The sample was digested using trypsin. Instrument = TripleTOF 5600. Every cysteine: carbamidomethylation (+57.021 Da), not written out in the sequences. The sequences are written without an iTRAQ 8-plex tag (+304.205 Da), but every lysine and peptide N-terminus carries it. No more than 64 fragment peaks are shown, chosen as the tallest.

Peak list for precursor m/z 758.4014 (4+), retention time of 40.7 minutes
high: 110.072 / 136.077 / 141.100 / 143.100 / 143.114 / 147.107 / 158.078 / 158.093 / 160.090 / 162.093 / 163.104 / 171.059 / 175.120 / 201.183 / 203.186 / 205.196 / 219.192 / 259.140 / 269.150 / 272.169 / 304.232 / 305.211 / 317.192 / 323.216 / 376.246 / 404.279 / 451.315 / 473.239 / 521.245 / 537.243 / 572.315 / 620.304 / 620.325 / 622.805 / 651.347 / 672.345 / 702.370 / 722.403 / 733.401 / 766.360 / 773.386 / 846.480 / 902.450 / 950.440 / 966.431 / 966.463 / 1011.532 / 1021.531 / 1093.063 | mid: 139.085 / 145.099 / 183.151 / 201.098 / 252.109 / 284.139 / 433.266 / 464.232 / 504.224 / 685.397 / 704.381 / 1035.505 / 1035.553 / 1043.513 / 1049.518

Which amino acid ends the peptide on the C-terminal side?
Arginine (R)

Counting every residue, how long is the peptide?
23 residues long.

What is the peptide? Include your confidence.
AM[Oxidation]QDAEVSKSDIGEVILVGGMTR
Match confidence: almost certain

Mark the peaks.
175.120: y(1) +R
464.232: y(4) +GMT
521.245: y(5) +G
620.325: y(6) +V
733.401: y(7) +L
846.480: y(8) +I
376.246: b(1) +A
651.347: b(3) +M[Oxidation]Q
766.360: b(4) +D
966.463: b(6) +AE
1043.513: b(14)^2
1093.063: b(15)^2 +V
158.093: y(1)-17
259.140: y(2)-17
504.224: y(5)-17
702.370: b(4)-64
902.450: b(6)-64
305.211: tag ion

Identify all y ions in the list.
y1, y4, y5, y6, y7 and y8.

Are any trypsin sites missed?
Cleavage did not occur after K9; the total is 1.

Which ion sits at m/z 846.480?
The annotation at m/z 846.480 is y(8), which stands for the last 8 residues (ILVGGMTR), charge 1+.

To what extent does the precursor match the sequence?
Theoretical m/z = 758.4069, thus error = -7.3 ppm.